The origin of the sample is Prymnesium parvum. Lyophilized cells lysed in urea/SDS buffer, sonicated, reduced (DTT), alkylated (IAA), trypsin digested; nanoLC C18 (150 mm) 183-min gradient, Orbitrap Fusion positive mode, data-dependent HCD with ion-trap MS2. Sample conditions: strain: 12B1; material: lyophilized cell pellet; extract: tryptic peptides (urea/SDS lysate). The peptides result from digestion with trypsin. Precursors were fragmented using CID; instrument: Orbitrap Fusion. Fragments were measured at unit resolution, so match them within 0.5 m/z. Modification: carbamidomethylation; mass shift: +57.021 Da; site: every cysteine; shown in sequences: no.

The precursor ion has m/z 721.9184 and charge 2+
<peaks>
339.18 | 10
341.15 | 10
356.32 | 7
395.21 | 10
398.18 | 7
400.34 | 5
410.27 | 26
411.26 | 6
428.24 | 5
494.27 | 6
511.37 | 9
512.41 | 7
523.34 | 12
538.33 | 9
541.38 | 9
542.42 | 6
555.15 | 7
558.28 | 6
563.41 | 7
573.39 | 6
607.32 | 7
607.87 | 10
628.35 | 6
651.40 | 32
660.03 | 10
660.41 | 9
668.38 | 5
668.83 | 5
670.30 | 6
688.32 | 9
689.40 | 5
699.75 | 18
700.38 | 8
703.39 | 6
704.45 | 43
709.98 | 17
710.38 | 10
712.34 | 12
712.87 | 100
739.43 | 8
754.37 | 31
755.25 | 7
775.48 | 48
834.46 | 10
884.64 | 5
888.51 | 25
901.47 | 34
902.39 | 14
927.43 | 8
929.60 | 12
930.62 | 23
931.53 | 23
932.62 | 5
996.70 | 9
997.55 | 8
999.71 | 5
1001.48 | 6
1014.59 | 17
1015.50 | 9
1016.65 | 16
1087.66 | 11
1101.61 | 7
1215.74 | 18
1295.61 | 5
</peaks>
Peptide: QVGAAQLAPLVTFK
How sure: 99%
Other contenders: nothing close
Mods: none; Formula: C67H111N17O18; Calculated monoisotopic mass: 1441.8293 Da; Source protein: Coenzyme Q-binding protein COQ10 START domain-containing protein (AB1Y20_000724, A0AB34K6N4); Observed mass: 1441.822 Da
Ions assigned:
395.21: y3 +TFK
494.27: y4 +V
607.32: y5 +L
704.45: y6 +P
775.48: y7 +A
888.51: y8 +L
1016.65: y9 +Q
1087.66: y10 +A
1215.74: y12 +GA
356.32: b4
555.15: b6 +AQ
668.38: b7 +L
739.43: b8 +A
339.18: b4-NH3
410.27: b5-NH3
538.33: b6-NH3
651.40: b7-NH3
712.87: parent-H2O++
411.26: b5-NH3 isotope